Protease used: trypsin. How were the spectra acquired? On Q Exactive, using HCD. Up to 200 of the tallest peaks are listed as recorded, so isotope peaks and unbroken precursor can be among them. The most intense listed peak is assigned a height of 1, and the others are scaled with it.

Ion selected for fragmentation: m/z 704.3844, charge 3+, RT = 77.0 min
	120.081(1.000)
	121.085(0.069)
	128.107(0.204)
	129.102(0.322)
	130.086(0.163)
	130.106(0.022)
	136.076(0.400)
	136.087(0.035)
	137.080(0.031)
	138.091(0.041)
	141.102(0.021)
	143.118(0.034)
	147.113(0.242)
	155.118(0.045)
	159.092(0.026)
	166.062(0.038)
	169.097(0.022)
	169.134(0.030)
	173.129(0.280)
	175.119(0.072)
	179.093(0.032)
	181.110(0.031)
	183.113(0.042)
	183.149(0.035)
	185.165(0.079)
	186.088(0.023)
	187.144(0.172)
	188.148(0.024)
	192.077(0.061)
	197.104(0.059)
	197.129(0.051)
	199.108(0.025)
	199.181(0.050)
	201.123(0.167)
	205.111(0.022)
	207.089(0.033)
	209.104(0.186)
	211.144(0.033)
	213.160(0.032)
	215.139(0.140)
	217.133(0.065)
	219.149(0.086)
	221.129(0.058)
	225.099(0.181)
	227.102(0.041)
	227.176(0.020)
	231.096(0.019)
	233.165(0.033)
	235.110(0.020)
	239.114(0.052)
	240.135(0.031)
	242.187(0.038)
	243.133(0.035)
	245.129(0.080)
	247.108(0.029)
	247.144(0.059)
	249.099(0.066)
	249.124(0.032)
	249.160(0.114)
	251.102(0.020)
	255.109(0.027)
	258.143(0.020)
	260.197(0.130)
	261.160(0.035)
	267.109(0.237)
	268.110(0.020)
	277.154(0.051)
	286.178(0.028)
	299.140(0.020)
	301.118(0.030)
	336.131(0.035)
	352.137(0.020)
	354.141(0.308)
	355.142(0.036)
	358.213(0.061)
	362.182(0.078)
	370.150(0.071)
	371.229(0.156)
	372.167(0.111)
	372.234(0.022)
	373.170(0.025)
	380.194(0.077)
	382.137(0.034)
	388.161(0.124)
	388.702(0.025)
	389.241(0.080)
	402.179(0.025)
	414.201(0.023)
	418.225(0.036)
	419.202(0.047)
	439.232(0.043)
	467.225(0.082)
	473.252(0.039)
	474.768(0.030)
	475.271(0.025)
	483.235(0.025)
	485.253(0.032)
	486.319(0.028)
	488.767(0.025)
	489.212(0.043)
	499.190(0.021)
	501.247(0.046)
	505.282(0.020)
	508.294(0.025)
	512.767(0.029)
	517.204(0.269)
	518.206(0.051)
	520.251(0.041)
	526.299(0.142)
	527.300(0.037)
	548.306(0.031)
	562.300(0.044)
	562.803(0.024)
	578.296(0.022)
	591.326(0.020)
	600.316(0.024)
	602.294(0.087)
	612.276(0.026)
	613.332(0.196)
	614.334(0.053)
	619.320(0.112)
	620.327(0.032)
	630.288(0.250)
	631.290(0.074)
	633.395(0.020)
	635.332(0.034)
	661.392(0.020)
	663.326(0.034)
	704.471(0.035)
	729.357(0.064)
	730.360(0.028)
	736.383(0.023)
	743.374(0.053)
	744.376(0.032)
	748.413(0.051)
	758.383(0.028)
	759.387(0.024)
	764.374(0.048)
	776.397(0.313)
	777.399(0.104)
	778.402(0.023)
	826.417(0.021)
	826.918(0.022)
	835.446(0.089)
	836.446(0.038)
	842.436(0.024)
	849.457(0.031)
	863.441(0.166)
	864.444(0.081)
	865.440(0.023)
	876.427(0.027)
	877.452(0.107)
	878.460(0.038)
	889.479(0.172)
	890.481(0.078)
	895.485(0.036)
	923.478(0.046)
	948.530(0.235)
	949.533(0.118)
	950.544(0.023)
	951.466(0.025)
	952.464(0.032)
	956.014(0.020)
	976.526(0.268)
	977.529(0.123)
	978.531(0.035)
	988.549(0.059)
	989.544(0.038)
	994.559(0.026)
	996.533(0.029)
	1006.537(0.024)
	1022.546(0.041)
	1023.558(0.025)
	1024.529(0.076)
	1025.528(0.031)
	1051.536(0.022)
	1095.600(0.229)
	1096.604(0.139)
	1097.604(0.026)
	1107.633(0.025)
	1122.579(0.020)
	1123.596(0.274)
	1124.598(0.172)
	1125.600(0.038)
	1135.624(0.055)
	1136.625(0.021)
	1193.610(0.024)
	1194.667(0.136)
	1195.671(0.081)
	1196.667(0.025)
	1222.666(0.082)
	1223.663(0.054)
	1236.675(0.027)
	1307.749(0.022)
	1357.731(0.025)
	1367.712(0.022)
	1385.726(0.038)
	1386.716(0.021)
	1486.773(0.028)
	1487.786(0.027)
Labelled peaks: 147.113 = y1 | 389.241 = y3 | 526.299 = y4 | 613.332 = y5 | 776.397 = y6 | 388.702 = y6^2 | 889.479 = y7 | 988.549 = y8 | 1135.624 = y9 | 956.014 = y15^2 | 1006.537 = y16^2 | 201.123 = b2 | 619.320 = b5 | 863.441 = b7 | 976.526 = b8 | 488.767 = b8^2 | 1123.596 = b9 | 562.300 = b9^2 | 1222.666 = b10 | 129.102 = y1-18 | 130.086 = y1-17 | 371.229 = y3-18 | 758.383 = y6-18 | 183.113 = b2-18 | 602.294 = b5-17 | 173.129 = a2 | 591.326 = a5 | 835.446 = a7 | 948.530 = a8 | 1095.600 = a9 | 1194.667 = a10 | 185.165 = internal VI-28 | 197.104 = internal SH-28 | 207.089 = internal SH-18 | 213.160 = internal VI | 215.139 = internal E[Methyl]V-28 | 217.133 = internal PF-28 | 219.149 = internal FV-28 | 221.129 = internal TF-28 | 225.099 = internal SH | 233.165 = internal FL-28 | 243.133 = internal E[Methyl]V | 245.129 = internal PF | 247.144 = internal FV | 249.124 = internal TF | 249.160 = internal IY-28 | 251.102 = internal YS | 261.160 = internal FL | 277.154 = internal IY | 358.213 = internal PFL | 362.182 = internal HE[Methyl]V-18 | 370.150 = internal YSH-18 | 380.194 = internal HE[Methyl]V | 388.161 = internal YSH | 419.202 = internal FDR | 467.225 = internal SHE[Methyl]V | 501.247 = internal IYSH | 505.282 = internal PFLF | 520.251 = internal TFDR | 120.081 = imm(F) | 136.076 = imm(Y) | 121.085 = imm(F) 13C | 130.106 = y1-18 13C | 137.080 = imm(Y) 13C | 372.234 = y3-18 13C | 527.300 = y4 13C | 562.803 = b9^2 13C | 614.334 = y5 13C | 620.327 = b5 13C | 759.387 = y6-18 13C | 777.399 = y6 13C | 778.402 = y6 13C2 | 836.446 = a7 13C | 864.444 = b7 13C | 865.440 = b7 13C2 | 890.481 = y7 13C | 949.533 = a8 13C | 950.544 = a8 13C2 | 977.529 = b8 13C | 978.531 = b8 13C2 | 989.544 = y8 13C | 1096.604 = a9 13C | 1097.604 = a9 13C2 | 1124.598 = b9 13C | 1125.600 = b9 13C2 | 1136.625 = y9 13C | 1195.671 = a10 13C | 1196.667 = a10 13C2 | 1223.663 = b10 13C
Suggested sequence: VTFDRPFLFVIYSHE[Methyl]VK
Confidence in the match: very weak, 30%
Alternatives: something unlisted - moderate, 70%
Precursor neutral mass: 2110.131 Da